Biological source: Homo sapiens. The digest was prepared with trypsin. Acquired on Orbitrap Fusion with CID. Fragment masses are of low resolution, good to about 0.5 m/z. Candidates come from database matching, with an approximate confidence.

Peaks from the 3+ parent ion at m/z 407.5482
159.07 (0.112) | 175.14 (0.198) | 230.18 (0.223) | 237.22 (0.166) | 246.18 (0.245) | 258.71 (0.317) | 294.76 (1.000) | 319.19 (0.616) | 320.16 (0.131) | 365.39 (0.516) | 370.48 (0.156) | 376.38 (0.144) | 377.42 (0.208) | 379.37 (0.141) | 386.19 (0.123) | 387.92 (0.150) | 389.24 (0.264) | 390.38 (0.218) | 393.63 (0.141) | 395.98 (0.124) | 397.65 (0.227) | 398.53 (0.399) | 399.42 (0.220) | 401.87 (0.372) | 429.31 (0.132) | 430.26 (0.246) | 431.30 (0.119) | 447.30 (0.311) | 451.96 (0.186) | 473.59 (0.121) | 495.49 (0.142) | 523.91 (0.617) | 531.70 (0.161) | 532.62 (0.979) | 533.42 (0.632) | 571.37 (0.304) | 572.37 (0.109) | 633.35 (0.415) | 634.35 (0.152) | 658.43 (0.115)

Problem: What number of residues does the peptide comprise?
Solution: 8 amino acid residues.

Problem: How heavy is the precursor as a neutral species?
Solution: 1219.623 Da, obtained as 3 × (m/z − 1.00728).

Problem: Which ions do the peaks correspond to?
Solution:
* 294.76 = b3²⁺
* 523.91 = b7²⁺
* 319.19 = y3
* 633.35 = y5
* 401.87 = precursor-H2O³⁺
* 447.30 = y4
* 175.14 = y1
* 451.96 = b5²⁺
* 237.22 = b2²⁺
* 634.35 = y5 M+1
* 387.92 = b4²⁺
* 495.49 = b6²⁺
* 159.07 = immonium W

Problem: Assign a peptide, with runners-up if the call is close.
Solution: [+229.1629]-SRDWQSGR
Probability: 99%
Other possibilities: none